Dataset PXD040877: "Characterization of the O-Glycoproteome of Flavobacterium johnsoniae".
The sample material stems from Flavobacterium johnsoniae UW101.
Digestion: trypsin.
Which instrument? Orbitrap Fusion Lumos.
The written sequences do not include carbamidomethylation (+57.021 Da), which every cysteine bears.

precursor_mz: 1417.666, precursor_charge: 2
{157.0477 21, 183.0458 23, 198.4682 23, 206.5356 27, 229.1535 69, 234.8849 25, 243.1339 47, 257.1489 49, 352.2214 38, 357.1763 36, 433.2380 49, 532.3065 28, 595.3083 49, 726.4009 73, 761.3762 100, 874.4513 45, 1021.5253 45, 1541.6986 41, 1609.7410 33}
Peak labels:
- a2, 229.1535
- int LE, 243.1339
- b2, 257.1489
- b3-H2O, 352.2214
- int LEN, 357.1763
- y4, 433.2380
- y5, 532.3065
- b5-H2O, 595.3083
- b6, 726.4009
- y8, 761.3762
- y9, 874.4513
- y10, 1021.5253
- b15, 1609.7410
Best hit: [Acetyl]-TILENIM[Oxidation]VSYAGGDSFGFLGGDVNATK (unlikely, 30%)